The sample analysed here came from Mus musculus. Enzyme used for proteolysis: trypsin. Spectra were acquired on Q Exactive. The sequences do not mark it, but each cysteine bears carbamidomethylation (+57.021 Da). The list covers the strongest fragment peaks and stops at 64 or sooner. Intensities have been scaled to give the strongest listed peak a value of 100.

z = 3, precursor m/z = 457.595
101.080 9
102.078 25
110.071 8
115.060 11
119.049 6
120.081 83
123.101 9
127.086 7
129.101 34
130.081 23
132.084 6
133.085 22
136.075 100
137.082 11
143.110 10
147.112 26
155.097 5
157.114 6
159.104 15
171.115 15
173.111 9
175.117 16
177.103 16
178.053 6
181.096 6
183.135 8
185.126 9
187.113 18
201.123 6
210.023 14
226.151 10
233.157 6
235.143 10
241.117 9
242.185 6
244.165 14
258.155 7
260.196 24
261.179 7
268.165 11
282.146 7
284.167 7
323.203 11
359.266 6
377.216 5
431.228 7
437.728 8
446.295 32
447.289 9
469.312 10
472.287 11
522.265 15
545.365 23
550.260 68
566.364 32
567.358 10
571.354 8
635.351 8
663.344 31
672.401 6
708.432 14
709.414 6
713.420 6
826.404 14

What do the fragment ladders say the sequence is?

The neutral mass calculated from the precursor m/z 457.595 and charge 3+ is 1369.763 Da.

The y ions, taken from the C-terminus, build up from water plus a proton (19.018):
y1 147.112: +128.094 = K
y2 260.196: +113.084 = L/I
y3 359.266: +99.070 = V
y4 446.295: +87.029 = S
y5 545.365: +99.070 = V
y6 708.432: +163.067 = Y
MH+ exceeds the last y ion by 662.34, corresponding to an unread stretch

b ions in order from the N-terminus, measured from a proton (1.007):
b2 258.155: +257.148 = possibly E + K, or R + T
b4 550.260: +292.105 = possibly E + Y
b5 663.344: +113.084 = L/I
b6 826.404: +163.060 = Y

Combined: [257.148 Da][292.105 Da]LYVSVLK. These steps give only the mass of each gap. L stands for leucine or isoleucine, which have the same mass.

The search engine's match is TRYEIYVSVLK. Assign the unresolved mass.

TR weighs 257.149, for the gap of 257.148.
YE weighs 292.106, for the gap of 292.105.
The peptide's calculated mass is 1369.761 Da.

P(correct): 0.99
Annotation:
129.101 → y1-18
136.075 → Imm-Y
147.112 → y1
242.185 → y2-18
258.155 → b2
260.196 → y2
359.266 → y3
446.295 → y4
522.265 → a4
545.365 → y5
550.260 → b4
635.351 → a5
663.344 → b5
708.432 → y6
826.404 → b6